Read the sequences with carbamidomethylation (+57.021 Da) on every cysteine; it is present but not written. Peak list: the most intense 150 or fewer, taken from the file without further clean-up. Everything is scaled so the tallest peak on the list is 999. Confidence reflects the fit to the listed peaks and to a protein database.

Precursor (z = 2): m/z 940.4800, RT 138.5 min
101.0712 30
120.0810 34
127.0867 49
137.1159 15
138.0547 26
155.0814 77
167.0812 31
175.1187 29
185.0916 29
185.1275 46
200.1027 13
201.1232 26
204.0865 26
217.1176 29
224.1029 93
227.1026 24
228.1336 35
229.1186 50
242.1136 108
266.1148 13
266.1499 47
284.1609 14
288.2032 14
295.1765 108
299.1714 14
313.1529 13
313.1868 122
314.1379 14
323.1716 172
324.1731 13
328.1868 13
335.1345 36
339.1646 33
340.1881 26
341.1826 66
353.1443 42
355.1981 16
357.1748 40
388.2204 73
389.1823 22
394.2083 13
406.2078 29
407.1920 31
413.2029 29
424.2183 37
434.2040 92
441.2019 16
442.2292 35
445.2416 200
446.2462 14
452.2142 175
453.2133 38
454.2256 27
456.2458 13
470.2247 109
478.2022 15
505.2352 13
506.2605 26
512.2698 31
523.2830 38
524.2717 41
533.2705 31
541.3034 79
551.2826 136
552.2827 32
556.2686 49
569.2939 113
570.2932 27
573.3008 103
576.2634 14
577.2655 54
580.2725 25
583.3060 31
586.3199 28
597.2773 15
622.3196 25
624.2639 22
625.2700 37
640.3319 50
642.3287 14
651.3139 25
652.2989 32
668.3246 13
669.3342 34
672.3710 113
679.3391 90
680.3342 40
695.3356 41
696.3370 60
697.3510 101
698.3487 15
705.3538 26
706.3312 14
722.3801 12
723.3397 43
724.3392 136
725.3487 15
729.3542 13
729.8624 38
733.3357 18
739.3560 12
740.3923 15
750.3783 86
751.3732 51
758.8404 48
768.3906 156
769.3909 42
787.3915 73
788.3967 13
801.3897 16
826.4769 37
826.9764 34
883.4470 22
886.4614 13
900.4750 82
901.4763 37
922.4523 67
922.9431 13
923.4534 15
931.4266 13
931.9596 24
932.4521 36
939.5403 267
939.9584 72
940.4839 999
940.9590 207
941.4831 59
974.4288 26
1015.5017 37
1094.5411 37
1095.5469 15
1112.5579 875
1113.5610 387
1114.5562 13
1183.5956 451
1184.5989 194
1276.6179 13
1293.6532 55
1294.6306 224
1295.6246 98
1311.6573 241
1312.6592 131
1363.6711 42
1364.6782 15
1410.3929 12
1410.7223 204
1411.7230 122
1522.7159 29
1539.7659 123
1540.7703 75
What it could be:
1. GPSVEVQAPDIDVQGPGSK, probable
Formula: C80H130N22O30
Explained intensity: 62%
Protein match: Neuroblast differentiation-associated protein AHNAK (AHNAK, Q09666)
Fragment ions: 1112.56 = y11, 1183.60 = y12, 1113.56 = y11 M+1, 1311.66 = y13, 1294.63 = y13-NH3, 1410.72 = y14, 445.24 = y5, 1184.60 = y12 M+1, 452.21 = b5-H2O, 323.17 = b4-H2O, 768.39 = b8, 551.28 = b6-H2O, 1312.66 = y13 M+1, 1539.77 = y15, 1411.72 = y14 M+1, 313.19 = a4, 569.29 = b6, 672.37 = y7, 470.22 = b5, 242.11 = b3, 573.30 = y6, 697.35 = b7, 1295.62 = y13-NH3 M+1, 224.10 = b3-H2O, 679.34 = b7-H2O, 750.38 = b8-H2O, 900.48 = y9, 155.08 = b2, 1540.77 = y15 M+1, 787.39 = y8, 388.22 = y4, 341.18 = b4, 1293.65 = y13-H2O, 640.33 = int. PSVEVQ, 229.12 = int. VE, 127.09 = a2, 556.27 = y6-NH3, 266.15 = int. PSV-H2O, 769.39 = b8 M+1, 357.17 = int. EVQ, 453.21 = b5-H2O M+1, 1094.54 = y11-H2O, 901.48 = y9 M+1, 1015.50 = y10, 228.13 = int. VQ, 442.23 = y9-NH3²⁺, 339.16 = int. EVQ-H2O, 552.28 = b6-H2O M+1, 167.08 = int. PS-H2O, 512.27 = int. PSVEV, 101.07 = immonium Q, 413.20 = int. PSVE, 217.12 = y2-NH3, 185.09 = int. PS, 570.29 = b6 M+1, 201.12 = int. VE-CO, 931.96 = prec-NH3²⁺, 883.45 = y9-NH3, 698.35 = b7 M+1, 740.39 = a8, 1095.55 = y11-H2O M+1, 446.25 = y5 M+1, 284.16 = int. PSV, 299.17 = int. VQA, 324.17 = b4-H2O M+1, 328.19 = int. VEV, 200.10 = int. QA, 1114.56 = y11 M+2, 668.32 = int. PDIDVQ, 788.40 = y8 M+1, 456.25 = int. VEVQ

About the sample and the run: Taxon: Homo sapiens. How were the ions fragmented? By HCD.